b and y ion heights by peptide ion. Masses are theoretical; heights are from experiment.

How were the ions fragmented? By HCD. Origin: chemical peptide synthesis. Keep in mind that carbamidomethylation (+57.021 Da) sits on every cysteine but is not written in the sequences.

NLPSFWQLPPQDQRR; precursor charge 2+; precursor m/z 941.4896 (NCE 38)
> 175.119 84 y1
> 228.134 47 b2
> 325.187 18 b3
> 331.220 5 y2
> 448.738 24 y7++
> 459.279 100 y3
> 559.287 9 b5
> 662.349 20 y10++
> 735.884 7 y11++
> 745.367 9 b6
> 779.400 5 y12++
> 799.417 7 y6
> 827.926 82 y13++
> 873.425 13 b7
> 884.468 11 y14++
> 896.470 53 y7
> 986.509 13 b8
> 1009.554 13 y8
> 1137.612 5 y9
> 1423.700 4 b12

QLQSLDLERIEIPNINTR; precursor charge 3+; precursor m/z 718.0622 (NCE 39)
> 175.119 85 y1
> 242.150 21 b2
> 276.167 15 y2
> 357.698 8 y6++
> 390.210 11 y3
> 503.294 13 y4
> 613.354 28 y10++
> 617.337 12 y5
> 677.875 7 y11++
> 714.389 100 y6
> 734.418 84 y12++
> 791.931 37 y13++
> 827.473 25 y7
> 848.473 31 y14++
> 891.989 76 y15++
> 939.010 11 b16++
> 956.018 45 y16++
> 956.516 75 y8
> 1012.560 12 y17++
> 1069.600 25 y9

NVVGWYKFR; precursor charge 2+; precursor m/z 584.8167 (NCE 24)
> 175.119 4 y1
> 214.119 62 b2
> 313.187 22 b3
> 322.187 5 y2
> 370.208 6 b4
> 400.216 1 y5++
> 428.727 9 y6++
> 450.282 3 y3
> 478.261 89 y7++
> 527.795 10 y8++
> 556.288 3 b5
> 613.346 16 y4
> 719.351 1 b6
> 799.425 14 y5
> 856.446 92 y6
> 955.515 100 y7
> 994.515 1 b8

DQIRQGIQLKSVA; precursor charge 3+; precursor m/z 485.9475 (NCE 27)
> 189.123 2 y2
> 244.093 51 b2
> 276.155 3 y3
> 323.200 5 y6++
> 349.683 20 b6++
> 357.177 5 b3
> 379.742 2 y7++
> 404.250 16 y4
> 406.225 8 b7++
> 470.254 6 b8++
> 472.282 3 y9++
> 513.278 4 b4
> 517.334 34 y5
> 526.796 3 b9++
> 550.333 37 y10++
> 590.844 4 b10++
> 606.875 100 y11++
> 634.359 26 b11++
> 641.337 4 b5
> 645.393 48 y6
> 683.894 11 b12++
> 698.358 62 b6
> 811.442 22 b7
> 939.501 5 b8
> 1052.585 6 b9

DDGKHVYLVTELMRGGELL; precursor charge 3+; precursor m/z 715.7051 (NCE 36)
> 132.102 100 y1
> 231.061 14 b2
> 245.186 48 y2
> 277.122 3 b5++
> 326.656 7 b6++
> 408.188 30 b7++
> 416.178 6 b4
> 464.730 41 b8++
> 514.264 20 b9++
> 553.237 15 b5
> 564.788 8 b10++
> 629.309 17 b11++
> 644.373 18 y6
> 652.305 67 b6
> 751.371 5 b13++
> 775.413 69 y7
> 815.368 44 b7
> 829.422 11 b14++
> 888.497 65 y8
> 928.452 47 b8
> 950.965 89 b17++
> 1007.507 19 b18++
> 1017.540 50 y9
> 1027.521 22 b9
> 1118.587 69 y10
> 1128.568 6 b10
> 1217.656 15 y11
> 1257.611 4 b11

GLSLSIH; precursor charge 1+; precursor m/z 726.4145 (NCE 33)
> 156.077 100 y1
> 171.113 6 b2
> 258.145 18 b3
> 269.161 27 y2
> 356.193 26 y3
> 458.261 12 b5
> 469.277 6 y4
> 556.309 8 y5
> 571.345 4 b6

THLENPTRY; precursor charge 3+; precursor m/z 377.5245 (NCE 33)
> 182.081 9 y1
> 239.114 100 b2
> 268.645 32 y4++
> 338.182 16 y2
> 352.198 69 b3
> 439.230 63 y3
> 481.241 26 b4
> 536.283 58 y4
> 595.283 4 b5
> 650.326 1 y5

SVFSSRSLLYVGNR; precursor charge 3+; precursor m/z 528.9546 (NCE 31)
> 187.108 10 b2
> 346.183 8 y3
> 445.252 8 y4
> 582.828 5 y10++
> 608.315 10 y5
> 626.344 19 y11++
> 699.878 100 y12++
> 721.399 3 y6
> 864.457 4 b8
> 977.541 4 b9
> 1140.605 2 b10

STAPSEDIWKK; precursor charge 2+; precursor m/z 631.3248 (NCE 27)
> 147.113 5 y1
> 189.087 10 b2
> 260.124 4 b3
> 275.208 3 y2
> 453.240 2 y7++
> 461.287 4 y3
> 501.766 100 y8++
> 537.285 54 y9++
> 574.371 4 y4
> 587.809 3 y10++
> 689.398 3 y5
> 818.441 3 y6
> 905.473 9 y7
> 1002.525 57 y8
> 1073.563 12 y9

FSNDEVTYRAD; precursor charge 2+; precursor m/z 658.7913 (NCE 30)
> 134.045 4 y1
> 205.082 5 y2
> 235.108 26 b2
> 349.151 3 b3
> 361.183 17 y3
> 464.178 16 b4
> 484.720 2 y8++
> 524.246 27 y4
> 556.754 3 b9++
> 585.257 2 y10++
> 593.220 9 b5
> 625.294 100 y5
> 692.289 3 b6
> 724.362 64 y6
> 853.405 36 y7
> 968.432 32 y8
> 1082.475 41 y9
> 1169.507 27 y10

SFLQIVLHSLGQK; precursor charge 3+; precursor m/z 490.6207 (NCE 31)
> 147.113 19 y1
> 235.108 94 b2
> 275.171 3 y2
> 332.193 16 y3
> 335.188 19 y6++
> 348.192 9 b3
> 391.730 22 y7++
> 441.264 16 y8++
> 445.277 12 y4
> 497.806 47 y9++
> 532.309 44 y5
> 561.835 38 y10++
> 618.377 100 y11++
> 669.368 56 y6
> 782.452 66 y7
> 881.520 66 y8
> 994.604 59 y9

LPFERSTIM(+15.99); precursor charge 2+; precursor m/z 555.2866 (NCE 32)
> 166.053 56 y1
> 211.144 9 b2
> 279.137 8 y2
> 416.222 8 b7++
> 450.218 1 y7++
> 487.255 1 b4
> 498.745 100 y8++
> 623.318 7 y5
> 643.356 2 b5
> 730.388 1 b6
> 752.361 30 y6
> 831.436 36 b7
> 899.429 70 y7
> 944.520 9 b8
> 996.482 25 y8

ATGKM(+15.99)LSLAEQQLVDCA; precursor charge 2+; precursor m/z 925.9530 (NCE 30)
> 173.092 12 b2
> 250.086 100 y2
> 358.208 12 b4
> 365.113 55 y3
> 464.181 20 y4
> 505.244 11 b5
> 509.766 8 b10++
> 573.795 23 b11++
> 577.265 16 y5
> 618.328 36 b6
> 637.824 41 b12++
> 694.366 25 b13++
> 705.360 25 b7
> 801.414 8 b15++
> 818.444 31 b8
> 889.481 30 b9
> 1018.524 20 b10
> 1146.582 19 b11
> 1274.641 12 b12
> 1486.793 6 b14

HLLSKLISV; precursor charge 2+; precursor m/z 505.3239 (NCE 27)
> 118.086 4 y1
> 205.118 52 y2
> 251.150 100 b2
> 318.202 10 y3
> 346.726 12 b6++
> 364.234 12 b3
> 403.268 67 b7++
> 431.286 2 y4
> 446.784 24 b8++
> 451.266 4 b4
> 559.381 5 y5
> 579.361 17 b5
> 646.413 16 y6
> 692.445 32 b6
> 759.497 79 y7
> 805.529 35 b7
> 872.582 24 y8
> 892.561 2 b8